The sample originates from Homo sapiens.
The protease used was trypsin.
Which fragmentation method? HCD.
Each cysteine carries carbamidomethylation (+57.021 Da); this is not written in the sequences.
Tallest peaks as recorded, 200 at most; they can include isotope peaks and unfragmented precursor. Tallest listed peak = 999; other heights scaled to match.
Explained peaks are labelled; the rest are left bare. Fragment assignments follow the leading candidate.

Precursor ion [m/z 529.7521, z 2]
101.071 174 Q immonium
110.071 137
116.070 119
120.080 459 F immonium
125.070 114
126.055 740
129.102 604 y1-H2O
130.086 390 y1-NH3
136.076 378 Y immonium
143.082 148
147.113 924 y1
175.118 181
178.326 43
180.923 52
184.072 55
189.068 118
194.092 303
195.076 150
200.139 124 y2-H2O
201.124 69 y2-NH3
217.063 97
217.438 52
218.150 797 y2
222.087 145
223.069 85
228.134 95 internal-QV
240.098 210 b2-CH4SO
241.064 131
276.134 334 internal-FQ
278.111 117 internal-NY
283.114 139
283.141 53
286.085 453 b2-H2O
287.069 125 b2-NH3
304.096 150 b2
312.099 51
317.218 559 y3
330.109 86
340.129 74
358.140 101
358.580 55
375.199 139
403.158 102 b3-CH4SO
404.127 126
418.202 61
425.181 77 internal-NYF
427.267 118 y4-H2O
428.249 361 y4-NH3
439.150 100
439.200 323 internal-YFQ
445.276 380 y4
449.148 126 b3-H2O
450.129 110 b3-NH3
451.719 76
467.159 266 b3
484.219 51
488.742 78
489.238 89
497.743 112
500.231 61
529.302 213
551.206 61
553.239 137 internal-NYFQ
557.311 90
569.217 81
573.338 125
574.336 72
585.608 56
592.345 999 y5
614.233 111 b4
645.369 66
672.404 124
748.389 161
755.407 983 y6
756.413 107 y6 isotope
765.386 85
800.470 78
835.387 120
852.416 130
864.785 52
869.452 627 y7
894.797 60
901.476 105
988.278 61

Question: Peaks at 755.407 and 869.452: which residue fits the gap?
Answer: The step is 114.045; asparagine (N) has residue mass 114.043 and matches it.

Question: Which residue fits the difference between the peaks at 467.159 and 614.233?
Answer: A gap of 147.074 fits phenylalanine (F), residue mass 147.068.

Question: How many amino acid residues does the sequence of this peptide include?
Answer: 8 residues in total.

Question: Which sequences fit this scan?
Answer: (+42.01)-M(+15.99)NYFQVAK, probability 0.99

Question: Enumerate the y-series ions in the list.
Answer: y1, y2, y3, y4, y5, y6 and y7.